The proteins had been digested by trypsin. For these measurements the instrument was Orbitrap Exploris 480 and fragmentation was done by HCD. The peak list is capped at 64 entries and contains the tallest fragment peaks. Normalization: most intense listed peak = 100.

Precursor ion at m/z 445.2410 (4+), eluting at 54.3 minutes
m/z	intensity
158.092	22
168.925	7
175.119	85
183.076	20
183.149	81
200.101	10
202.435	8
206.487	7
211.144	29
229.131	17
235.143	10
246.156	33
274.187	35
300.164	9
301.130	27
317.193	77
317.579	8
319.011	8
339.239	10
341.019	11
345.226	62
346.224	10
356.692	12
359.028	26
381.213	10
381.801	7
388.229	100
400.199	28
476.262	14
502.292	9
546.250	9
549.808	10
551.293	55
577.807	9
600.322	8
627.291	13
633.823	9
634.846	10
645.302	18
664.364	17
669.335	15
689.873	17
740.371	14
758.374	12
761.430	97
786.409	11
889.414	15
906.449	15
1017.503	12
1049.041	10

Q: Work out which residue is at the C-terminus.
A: Arginine, written R.

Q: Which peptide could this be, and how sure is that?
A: {"VYHSGTLMKPIYAAAR": "very strong, 99%"}

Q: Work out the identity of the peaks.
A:
y1-NH3+: 158.092
y1+: 175.119
int. PI-CO: 183.149
int. PI: 211.144
y2-NH3+: 229.131
a2+: 235.143
y2+: 246.156
y3-NH3+: 300.164
int. YH: 301.130
y3+: 317.193
int. KPI: 339.239
y7++: 381.213
y4+: 388.229
b3+: 400.199
y5+: 551.293
b6-H2O+: 627.291
b6+: 645.302
y13++: 689.873
b7-H2O+: 740.371
b7+: 758.374
y7+: 761.430
b8+: 889.414
b9+: 1017.503

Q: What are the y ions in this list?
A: y1, y2, y3, y4, y5, y7 and y13.

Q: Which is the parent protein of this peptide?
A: Fused malic enzyme oxidoreductase phosphotransacetylase (maeB1, Q1LIV8), residues 526 to 541.

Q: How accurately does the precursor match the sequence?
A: The calculated m/z is 445.2409, so the error is +0.2 ppm.

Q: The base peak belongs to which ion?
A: That peak, m/z 388.229, is y4+: the last 4 residues (AAAR), charge 1+.